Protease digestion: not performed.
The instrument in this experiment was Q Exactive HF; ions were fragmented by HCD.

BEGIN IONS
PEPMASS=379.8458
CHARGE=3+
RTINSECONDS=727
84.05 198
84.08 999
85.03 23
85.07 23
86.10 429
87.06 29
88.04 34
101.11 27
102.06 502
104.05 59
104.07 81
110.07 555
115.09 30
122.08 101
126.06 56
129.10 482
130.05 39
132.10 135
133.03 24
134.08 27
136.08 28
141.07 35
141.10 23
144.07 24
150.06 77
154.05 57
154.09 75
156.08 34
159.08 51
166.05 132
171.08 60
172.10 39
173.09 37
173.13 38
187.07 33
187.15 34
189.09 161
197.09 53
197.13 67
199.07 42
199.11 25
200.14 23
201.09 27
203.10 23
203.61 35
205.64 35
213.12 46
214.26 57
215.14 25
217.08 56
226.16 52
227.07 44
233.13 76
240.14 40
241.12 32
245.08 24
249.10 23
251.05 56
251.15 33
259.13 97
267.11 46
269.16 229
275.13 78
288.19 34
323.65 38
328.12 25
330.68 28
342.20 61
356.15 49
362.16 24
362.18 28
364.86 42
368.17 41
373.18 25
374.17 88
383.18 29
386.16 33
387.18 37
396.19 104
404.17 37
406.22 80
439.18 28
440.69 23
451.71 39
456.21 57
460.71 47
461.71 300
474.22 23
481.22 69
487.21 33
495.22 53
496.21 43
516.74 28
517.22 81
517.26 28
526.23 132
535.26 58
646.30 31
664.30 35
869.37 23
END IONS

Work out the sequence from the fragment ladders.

For precursor m/z 379.8458 and charge 3+: neutral mass 1136.516 Da.

y ions: C-terminus first, starting mass water plus a proton (19.018):
y1 132.10: +113.08 = L/I
y2 269.16: +137.06 = H
y3 406.22: +137.06 = H
y4 535.26: +129.04 = E
y5 664.30: +129.04 = E
Gap between the last y ion and the whole peptide (MH+): 473.22 = a gap, left open

The b-ion series, read from the N-terminus, with a start of 1.007 (one proton):
b? 373.18: +372.17 = a gap consistent with W + W
b? 474.22: +101.04 = T
b? 869.37: +395.15 = a gap, left open
Final b -> MH+ less water: 250.14 = maybe H + L/I; order not shown

So far the sequence reads {372.17}TEEHHL, with masses in place of the unread parts. Read L as L or I.

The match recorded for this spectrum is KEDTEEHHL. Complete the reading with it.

372.17 = KED (calculated 372.164)
Its calculated mass is 1136.510 Da, and the precursor gives 1136.516.

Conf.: almost certain
Matched peaks: 84.05 is Imm-E-H2O; 84.08 is Imm-K-NH3; 86.10 is Imm-L/I; 88.04 is Imm-D; 101.11 is a1; 102.06 is Imm-E; 110.07 is Imm-H; 132.10 is y1; 203.61 is y3++; 240.14 is b2-H2O; 241.12 is b2-NH3; 251.15 is y2-H2O; 259.13 is y4-H2O++; 269.16 is y2; 323.65 is y5-H2O++; 356.15 is b3-NH3; 373.18 is b3; 374.17 is precursor-NH3+++; 383.18 is y6++; 386.16 is int EHH-H2O; 404.17 is int EHH; 406.22 is y3; 440.69 is y7++; 456.21 is b4-H2O; 474.22 is b4; 496.21 is y8-H2O++; 517.26 is y4-H2O; 535.26 is y4; 646.30 is y5-H2O; 664.30 is y5; 869.37 is b7